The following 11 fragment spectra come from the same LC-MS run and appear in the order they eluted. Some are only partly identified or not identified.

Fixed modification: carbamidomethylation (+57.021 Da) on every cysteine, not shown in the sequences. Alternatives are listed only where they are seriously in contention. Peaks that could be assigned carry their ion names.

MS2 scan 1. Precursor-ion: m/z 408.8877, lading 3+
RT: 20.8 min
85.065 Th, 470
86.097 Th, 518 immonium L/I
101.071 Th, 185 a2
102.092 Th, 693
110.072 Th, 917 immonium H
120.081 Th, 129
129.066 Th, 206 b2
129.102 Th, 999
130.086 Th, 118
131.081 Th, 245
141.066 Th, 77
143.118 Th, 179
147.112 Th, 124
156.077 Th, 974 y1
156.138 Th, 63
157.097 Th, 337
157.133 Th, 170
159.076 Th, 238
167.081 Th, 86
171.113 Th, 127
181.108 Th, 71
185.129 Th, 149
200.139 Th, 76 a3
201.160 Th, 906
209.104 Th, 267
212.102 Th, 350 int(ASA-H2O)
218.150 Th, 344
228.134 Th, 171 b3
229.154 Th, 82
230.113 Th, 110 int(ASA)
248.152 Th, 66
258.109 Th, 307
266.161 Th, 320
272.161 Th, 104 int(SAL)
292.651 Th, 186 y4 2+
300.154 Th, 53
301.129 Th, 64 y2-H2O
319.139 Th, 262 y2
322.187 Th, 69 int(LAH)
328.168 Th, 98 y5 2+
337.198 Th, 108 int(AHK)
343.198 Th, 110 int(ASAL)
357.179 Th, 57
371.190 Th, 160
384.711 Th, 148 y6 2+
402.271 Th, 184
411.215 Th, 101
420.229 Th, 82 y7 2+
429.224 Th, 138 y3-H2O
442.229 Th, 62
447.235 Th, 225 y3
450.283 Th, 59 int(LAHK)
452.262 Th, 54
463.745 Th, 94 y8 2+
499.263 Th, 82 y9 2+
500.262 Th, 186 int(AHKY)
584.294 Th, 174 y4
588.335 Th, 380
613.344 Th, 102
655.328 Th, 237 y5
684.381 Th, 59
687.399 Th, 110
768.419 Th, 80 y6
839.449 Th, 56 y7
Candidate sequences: {"AGVASALAHKYH": 0.99}
Chemical formula: C55H85N17O15
Calculated mass: 1223.6411 Da
Intensity explained: 43%
Measured neutral mass: 1223.641 Da

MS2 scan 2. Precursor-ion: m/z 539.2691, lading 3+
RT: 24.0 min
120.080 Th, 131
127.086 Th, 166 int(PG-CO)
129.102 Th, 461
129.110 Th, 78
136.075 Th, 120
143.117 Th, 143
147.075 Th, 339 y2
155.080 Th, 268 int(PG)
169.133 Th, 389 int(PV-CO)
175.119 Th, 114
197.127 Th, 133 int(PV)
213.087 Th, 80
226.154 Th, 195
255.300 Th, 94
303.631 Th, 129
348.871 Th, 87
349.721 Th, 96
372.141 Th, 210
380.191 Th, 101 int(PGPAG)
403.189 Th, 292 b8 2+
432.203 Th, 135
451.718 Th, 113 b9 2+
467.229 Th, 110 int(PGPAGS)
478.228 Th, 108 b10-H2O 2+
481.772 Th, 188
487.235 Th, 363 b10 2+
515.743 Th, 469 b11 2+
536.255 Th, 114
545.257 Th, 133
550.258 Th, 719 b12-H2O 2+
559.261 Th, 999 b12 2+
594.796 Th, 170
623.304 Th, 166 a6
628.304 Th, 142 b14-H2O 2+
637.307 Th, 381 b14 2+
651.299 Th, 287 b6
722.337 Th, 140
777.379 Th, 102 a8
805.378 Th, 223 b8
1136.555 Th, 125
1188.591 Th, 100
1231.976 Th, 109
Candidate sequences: {"HGNRGEPGPAGSVGPVGA": 0.90}
Chemical formula: C67H106N24O23
Calculated mass: 1614.7863 Da
Intensity explained: 65%
Measured neutral mass: 1614.785 Da

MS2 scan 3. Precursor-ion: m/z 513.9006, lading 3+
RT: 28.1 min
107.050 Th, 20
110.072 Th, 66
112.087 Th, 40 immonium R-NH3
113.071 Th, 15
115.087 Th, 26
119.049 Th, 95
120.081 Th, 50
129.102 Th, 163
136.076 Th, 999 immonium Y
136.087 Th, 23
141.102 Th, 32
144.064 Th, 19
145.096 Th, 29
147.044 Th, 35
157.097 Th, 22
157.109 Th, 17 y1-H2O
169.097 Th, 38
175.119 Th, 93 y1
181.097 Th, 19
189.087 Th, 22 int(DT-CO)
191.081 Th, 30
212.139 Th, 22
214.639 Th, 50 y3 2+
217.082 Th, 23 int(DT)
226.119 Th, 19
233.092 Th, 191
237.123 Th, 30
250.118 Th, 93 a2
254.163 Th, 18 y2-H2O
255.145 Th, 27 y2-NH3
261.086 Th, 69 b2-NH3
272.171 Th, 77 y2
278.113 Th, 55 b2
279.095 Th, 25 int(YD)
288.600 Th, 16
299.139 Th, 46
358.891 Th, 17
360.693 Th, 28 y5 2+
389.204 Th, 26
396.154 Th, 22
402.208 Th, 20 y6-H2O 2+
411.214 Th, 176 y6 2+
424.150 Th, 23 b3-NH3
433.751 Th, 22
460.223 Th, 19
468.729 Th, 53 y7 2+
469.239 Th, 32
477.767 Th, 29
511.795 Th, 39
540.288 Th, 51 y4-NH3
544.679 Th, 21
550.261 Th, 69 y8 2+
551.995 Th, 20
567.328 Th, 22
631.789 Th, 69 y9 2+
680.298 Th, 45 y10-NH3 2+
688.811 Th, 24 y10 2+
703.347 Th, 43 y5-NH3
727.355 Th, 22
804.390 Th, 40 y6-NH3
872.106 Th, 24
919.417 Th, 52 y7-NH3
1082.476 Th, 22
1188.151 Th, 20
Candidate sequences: {"YNYYDTYERPR": 0.99}
Chemical formula: C70H94N18O22
Calculated mass: 1538.6790 Da
Intensity explained: 63%
Measured neutral mass: 1538.680 Da

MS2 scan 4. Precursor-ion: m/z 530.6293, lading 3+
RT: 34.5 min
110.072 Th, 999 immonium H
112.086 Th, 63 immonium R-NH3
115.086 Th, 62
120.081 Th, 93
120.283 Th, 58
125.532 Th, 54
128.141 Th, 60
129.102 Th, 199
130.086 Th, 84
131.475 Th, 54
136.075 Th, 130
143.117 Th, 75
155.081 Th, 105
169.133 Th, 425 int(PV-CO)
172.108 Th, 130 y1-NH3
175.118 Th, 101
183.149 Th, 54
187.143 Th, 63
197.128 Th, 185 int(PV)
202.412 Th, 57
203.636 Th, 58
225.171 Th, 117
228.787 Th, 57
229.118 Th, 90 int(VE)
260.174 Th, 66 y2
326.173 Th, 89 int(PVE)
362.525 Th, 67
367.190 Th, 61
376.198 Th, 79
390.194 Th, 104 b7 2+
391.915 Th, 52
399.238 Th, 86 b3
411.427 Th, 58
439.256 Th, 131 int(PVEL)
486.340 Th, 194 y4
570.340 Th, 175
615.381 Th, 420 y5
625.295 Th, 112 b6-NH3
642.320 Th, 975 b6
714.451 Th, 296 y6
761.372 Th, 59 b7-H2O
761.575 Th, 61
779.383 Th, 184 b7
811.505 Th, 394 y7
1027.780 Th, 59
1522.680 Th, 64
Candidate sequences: {"RLEAGDHPVELLAR[+14.0157]": 0.80}
Measured neutral mass: 1588.866 Da

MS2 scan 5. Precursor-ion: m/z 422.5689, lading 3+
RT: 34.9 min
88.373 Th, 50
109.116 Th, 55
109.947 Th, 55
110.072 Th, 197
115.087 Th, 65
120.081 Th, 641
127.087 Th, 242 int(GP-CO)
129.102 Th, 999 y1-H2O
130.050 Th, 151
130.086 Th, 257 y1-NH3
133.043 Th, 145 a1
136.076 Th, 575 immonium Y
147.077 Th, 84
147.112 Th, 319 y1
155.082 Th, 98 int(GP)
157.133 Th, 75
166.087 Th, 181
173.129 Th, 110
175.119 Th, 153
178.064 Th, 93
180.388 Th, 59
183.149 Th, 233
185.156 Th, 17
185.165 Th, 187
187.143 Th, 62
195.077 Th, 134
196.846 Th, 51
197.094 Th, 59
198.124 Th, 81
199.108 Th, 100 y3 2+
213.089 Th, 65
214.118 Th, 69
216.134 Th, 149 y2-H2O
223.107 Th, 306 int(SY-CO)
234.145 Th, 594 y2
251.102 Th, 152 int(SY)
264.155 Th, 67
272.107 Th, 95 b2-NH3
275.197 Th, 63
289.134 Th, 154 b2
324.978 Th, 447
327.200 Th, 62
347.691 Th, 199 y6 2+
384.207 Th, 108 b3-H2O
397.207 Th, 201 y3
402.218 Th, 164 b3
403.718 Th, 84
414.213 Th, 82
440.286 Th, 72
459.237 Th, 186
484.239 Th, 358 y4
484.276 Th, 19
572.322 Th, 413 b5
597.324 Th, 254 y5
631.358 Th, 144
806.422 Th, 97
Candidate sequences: {"CKILGPLSYSK": 0.99}
Chemical formula: C57H96N14O16S
Calculated mass: 1264.6849 Da
Intensity explained: 58%
Measured neutral mass: 1264.685 Da

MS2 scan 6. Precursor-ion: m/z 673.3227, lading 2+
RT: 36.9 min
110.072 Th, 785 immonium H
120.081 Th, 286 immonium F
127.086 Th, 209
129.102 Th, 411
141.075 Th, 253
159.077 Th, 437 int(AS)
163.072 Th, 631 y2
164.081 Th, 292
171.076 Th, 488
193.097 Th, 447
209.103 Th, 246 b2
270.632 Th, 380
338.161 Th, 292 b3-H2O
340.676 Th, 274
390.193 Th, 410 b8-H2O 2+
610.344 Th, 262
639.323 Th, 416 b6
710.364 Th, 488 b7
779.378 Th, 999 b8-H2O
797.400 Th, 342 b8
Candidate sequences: {"HAFSPVASVESASG": 0.90}
Chemical formula: C58H88N16O21
Calculated mass: 1344.6310 Da
Intensity explained: 64%
Measured neutral mass: 1344.631 Da

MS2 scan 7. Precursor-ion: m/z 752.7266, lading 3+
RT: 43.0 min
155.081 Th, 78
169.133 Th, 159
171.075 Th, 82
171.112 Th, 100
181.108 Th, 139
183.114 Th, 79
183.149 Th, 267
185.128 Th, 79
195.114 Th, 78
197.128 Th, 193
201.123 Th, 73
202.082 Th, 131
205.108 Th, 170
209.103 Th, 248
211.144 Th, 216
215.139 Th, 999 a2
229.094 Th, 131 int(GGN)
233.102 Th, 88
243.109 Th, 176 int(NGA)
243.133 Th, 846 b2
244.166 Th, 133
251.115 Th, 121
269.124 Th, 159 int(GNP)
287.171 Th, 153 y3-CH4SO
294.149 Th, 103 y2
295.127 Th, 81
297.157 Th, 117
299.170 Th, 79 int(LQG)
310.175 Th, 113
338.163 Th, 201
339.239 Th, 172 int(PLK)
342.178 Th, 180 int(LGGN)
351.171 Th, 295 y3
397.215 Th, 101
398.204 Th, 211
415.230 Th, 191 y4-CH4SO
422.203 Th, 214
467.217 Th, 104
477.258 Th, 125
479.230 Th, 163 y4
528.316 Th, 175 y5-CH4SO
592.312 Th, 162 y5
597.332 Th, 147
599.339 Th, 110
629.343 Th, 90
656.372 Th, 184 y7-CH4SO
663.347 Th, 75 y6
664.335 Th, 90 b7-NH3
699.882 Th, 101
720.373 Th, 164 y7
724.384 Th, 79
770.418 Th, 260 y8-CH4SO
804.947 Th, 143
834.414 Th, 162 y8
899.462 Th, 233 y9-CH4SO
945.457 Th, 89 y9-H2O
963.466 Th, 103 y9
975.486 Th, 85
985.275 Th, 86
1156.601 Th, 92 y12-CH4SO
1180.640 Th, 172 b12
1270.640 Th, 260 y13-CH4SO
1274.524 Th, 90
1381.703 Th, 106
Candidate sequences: {"IELGGNPLKNSGIENGALQGM[+15.9949]K": 0.90}
Chemical formula: C95H162N28O33S
Calculated mass: 2255.1580 Da
Intensity explained: 55%
Measured neutral mass: 2255.158 Da

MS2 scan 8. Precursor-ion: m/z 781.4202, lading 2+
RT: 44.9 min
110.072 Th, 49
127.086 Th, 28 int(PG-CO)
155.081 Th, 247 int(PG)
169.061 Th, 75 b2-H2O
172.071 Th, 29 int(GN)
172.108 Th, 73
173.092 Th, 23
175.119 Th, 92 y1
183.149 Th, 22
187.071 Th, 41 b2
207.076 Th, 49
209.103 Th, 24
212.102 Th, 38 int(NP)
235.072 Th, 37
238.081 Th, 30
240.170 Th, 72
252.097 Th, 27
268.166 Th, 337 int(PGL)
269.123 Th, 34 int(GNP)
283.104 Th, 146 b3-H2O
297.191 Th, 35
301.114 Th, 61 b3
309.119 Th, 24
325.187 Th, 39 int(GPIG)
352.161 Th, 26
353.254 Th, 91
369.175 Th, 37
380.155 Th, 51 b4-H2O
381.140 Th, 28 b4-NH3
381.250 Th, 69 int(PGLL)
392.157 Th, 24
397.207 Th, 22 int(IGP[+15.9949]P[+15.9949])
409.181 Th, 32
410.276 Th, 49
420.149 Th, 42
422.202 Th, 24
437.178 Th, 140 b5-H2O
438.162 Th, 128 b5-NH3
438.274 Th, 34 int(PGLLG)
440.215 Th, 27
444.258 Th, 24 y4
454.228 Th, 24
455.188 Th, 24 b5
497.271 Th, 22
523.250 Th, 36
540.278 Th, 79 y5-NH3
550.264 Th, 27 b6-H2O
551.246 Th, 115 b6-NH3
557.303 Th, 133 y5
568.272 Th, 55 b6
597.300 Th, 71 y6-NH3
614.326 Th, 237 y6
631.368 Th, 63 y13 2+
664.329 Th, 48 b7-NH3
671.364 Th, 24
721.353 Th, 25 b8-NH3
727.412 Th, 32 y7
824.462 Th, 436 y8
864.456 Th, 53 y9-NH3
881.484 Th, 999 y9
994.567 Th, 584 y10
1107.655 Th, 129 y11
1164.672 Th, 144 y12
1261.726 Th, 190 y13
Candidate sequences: {"EGNPGLLGPIGP[+15.9949]P[+15.9949]GVR": 0.75}
Measured neutral mass: 1560.826 Da

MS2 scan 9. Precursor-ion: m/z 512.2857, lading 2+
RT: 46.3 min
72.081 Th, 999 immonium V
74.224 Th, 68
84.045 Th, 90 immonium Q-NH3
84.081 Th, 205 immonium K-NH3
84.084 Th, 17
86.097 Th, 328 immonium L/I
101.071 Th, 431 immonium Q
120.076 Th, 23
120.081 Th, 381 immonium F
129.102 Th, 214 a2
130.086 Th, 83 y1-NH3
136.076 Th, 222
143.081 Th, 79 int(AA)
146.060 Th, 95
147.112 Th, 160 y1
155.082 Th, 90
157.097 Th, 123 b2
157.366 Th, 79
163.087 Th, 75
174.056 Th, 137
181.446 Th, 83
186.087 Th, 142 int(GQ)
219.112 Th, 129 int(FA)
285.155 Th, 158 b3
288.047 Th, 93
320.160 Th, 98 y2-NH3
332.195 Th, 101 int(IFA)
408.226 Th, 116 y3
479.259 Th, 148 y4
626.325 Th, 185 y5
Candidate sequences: {"VGQIFAAW[+3.9949]K": 0.90}
Chemical formula: C49H74N12O12
Calculated mass: 1022.5549 Da
Intensity explained: 81%
Measured neutral mass: 1022.557 Da

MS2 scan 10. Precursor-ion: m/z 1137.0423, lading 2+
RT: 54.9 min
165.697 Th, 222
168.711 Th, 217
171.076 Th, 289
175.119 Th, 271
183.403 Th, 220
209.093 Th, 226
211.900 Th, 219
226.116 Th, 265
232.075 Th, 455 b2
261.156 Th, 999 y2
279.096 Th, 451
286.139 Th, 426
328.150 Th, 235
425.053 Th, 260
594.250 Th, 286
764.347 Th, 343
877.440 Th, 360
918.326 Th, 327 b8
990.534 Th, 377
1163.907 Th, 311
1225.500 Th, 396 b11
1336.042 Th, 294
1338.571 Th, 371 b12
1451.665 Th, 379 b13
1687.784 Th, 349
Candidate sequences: {"ACDDPETEHVALIAVDYLNK": 0.55}
Measured neutral mass: 2272.070 Da

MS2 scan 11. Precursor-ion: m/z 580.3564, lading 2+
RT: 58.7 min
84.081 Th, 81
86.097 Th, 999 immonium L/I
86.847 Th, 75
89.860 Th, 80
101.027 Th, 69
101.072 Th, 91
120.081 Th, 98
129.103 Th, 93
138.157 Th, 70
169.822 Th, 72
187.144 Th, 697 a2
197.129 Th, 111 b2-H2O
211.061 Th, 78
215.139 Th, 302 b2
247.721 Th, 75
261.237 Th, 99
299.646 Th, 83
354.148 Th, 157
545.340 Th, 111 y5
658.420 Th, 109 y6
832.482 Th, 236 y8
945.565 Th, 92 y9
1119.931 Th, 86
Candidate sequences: {"TLLSSLGITRV": 0.90}
Chemical formula: C51H94N14O16
Calculated mass: 1158.6972 Da
Intensity explained: 67%
Measured neutral mass: 1158.698 Da

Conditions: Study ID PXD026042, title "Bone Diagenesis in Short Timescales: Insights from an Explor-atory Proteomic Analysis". The sample was sourced from Rattus rattus. The digest was prepared with trypsin. The instrument used was Q Exactive HF.